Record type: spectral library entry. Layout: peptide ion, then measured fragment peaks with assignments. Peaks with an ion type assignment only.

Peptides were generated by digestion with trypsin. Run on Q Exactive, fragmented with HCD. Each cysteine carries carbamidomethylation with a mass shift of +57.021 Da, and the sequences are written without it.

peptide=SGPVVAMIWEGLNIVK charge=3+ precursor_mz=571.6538
127.0867 3 internal GP-CO
129.1024 17 y1-H2O
130.0865 16 y1-NH3
143.1179 8 internal VA-CO
145.0609 2 b2
147.1128 20 y1
155.0816 3 internal GP
159.0918 100 imm W
169.1336 25 internal PV-CO
171.1131 6 internal VA
197.1287 8 internal PV
200.1395 6 internal LN-CO
203.0848 3 internal AM
228.1344 10 internal LN
242.1137 9 b3
246.1808 11 y2
254.1498 3 internal GPV
285.1555 14 internal GLN
288.1347 2 internal WE-CO
296.1972 6 internal PVV
302.1526 2 internal VAM
313.1873 11 a4
316.1291 3 internal WE
323.1717 7 b4-H2O
341.1818 6 b4
367.2348 7 internal PVVA
398.2403 8 internal GLNI
412.2574 2 a5
422.2392 3 b5-H2O
440.2505 5 b5
473.3092 5 y4
493.2771 6 b6-H2O
498.2749 2 internal PVVAM
511.2883 8 b6
624.3168 2 b7-H2O
642.3290 3 b7
643.4137 16 y6
772.4536 10 y7
941.4908 2 b9
958.5346 8 y8
Match probability: 0.99

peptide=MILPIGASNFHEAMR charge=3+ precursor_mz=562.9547
120.0811 32 imm F
129.0660 4 internal GA
143.1180 3 internal IG-CO
158.0925 2 y1-NH3
159.0766 5 internal AS
171.1131 4 internal IG
175.1191 12 y1
183.1494 70 internal LP-CO
199.1806 1 internal IL-CO
202.0825 5 internal SN
211.1442 18 internal LP
217.1371 100 a2
227.1755 1 internal IL
245.1319 37 b2
268.1655 10 internal PIG
306.1615 2 y2
339.2031 3 internal PIGA
358.2172 1 b3
377.1968 9 y3
506.2408 7 y4
560.2542 6 y10(2+)
643.2991 8 y5
790.3693 3 y6
991.4432 3 y8
1119.5027 8 y10
1232.5880 1 y11
Match probability: 0.99